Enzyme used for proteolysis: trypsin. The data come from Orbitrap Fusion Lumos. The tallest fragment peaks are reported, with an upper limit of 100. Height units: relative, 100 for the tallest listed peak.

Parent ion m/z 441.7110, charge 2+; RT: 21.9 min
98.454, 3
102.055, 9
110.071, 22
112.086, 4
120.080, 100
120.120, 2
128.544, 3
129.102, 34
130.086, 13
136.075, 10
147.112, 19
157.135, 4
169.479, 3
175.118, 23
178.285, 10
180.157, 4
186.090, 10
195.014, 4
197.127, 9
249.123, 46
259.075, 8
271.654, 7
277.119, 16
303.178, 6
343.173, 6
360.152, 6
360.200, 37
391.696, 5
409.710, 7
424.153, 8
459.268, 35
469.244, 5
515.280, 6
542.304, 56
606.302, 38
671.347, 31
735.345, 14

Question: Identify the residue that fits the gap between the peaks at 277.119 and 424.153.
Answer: Gap of 147.034 observed, consistent with residue mass 147.035 for methionine (M) with oxidation.

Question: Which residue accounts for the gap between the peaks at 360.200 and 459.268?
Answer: Difference 99.068, in line with valine (V) (residue mass 99.068).

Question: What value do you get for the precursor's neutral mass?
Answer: It comes to 881.407 Da, via (m/z − 1.00728) × 2.

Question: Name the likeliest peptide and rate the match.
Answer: FEM(+15.99)VGQR
ID confidence: very strong

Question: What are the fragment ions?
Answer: 175.118: y1 +R, 303.178: y2 +Q, 360.200: y3 +G, 459.268: y4 +V, 606.302: y5 +M(+15.99), 735.345: y6 +E, 277.119: b2 +FE, 424.153: b3 +M(+15.99), 343.173: y3-NH3, 542.304: y5-CH4SO, 671.347: y6-CH4SO, 249.123: a2, 409.710: prec-CH4SO 2+, 102.055: immonium E, 112.086: immonium R-NH3, 120.080: immonium F

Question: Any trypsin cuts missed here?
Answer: Count: 0.